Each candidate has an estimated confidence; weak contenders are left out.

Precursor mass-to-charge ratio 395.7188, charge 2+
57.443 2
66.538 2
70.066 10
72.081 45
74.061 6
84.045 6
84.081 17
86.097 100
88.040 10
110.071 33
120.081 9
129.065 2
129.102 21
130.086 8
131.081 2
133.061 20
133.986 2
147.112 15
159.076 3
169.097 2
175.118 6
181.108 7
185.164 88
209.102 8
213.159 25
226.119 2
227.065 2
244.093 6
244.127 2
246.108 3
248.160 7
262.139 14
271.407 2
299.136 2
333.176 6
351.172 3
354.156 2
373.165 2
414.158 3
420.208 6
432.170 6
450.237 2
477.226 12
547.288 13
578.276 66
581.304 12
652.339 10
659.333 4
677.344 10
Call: LVTGSADK
Estimated confidence: 99%
Modifications: none
Monoisotopic mass: 789.4232 Da
Precursor mass error: -0.2 ppm
Share of listed intensity explained: 72%
Backbone bonds with an ion: 7 of 7
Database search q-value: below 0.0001
From protein: U3 small nucleolar RNA-associated protein 12 (DIP2, Q12220)
Position in protein: 488-495
Organism: Saccharomyces cerevisiae
Stretches of unproven order: none
Ions assigned: 72.081 [imm V] | 74.061 [imm T] | 84.081 [imm K-NH3] | 86.097 [imm L/I] | 88.040 [imm D] | 129.102 [y1-H2O] | 130.086 [y1-NH3] | 131.081 [int. TG-CO] | 147.112 [y1] | 159.076 [int. TG] | 185.164 [a2] | 213.159 [b2] | 244.127 [y2-H2O] | 246.108 [int. TGS] | 262.139 [y2] | 333.176 [y3] | 420.208 [y4] | 477.226 [y5] | 578.276 [y6] | 659.333 [y7-H2O] | 677.344 [y7]

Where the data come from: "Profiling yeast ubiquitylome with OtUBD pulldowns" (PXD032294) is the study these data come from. Sample source (organism): Saccharomyces cerevisiae. Sample conditions: material: whole cell lysate, affinity pulldown eluate; medium: YPD; time: mid-exponential phase. Digested with trypsin. Instrument used: Q Exactive.